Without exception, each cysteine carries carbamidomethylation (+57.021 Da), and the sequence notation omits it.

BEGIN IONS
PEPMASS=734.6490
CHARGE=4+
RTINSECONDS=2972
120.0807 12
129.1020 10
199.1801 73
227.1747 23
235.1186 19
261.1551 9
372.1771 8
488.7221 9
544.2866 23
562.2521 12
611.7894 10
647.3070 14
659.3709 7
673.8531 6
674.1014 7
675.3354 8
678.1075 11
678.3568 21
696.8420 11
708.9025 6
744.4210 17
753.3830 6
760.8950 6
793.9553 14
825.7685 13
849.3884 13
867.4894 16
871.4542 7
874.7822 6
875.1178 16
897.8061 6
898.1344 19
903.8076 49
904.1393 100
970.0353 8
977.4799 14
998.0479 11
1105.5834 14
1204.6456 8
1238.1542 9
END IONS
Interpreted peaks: 261.1551 -> y2 +NK; 544.2866 -> y4 +PW; 849.3884 -> y7 +SSM; 977.4799 -> y8 +K; 1105.5834 -> y9 +K; 1204.6456 -> y10 +V; 659.3709 -> y11++ +L; 708.9025 -> y12++ +V; 744.4210 -> y13++ +A; 793.9553 -> y14++ +V; 867.4894 -> y15++ +F; 998.0479 -> y18++ +GGF; 1238.1542 -> y22++; 825.7685 -> y22+++; 871.4542 -> y23+++ +H; 903.8076 -> y24+++ +P; 678.1075 -> y24++++; 227.1747 -> b2 +IL; 129.1020 -> y1-H2O; 199.1801 -> a2; 235.1186 -> int(PH); 372.1771 -> int(PHH); 120.0807 -> immonium F; 678.3568 -> y24++++ 13C; 904.1393 -> y24+++ 13C
Best candidate: ILPHHQNTGGFFVAVLVKKSSMPWNK
Conf.: confident, 99%
Competing matches: none in contention
Molecular formula: C137H211N37O33S
Calculated mass: 2934.5691 Da
Intensity explained: 78%
Backbone bonds with an ion: 15 of 25
Species: Homo sapiens
Neutral mass: 2934.567 Da

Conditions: Sample species: Homo sapiens. The sample was digested using trypsin. The spectra were recorded with HCD fragmentation.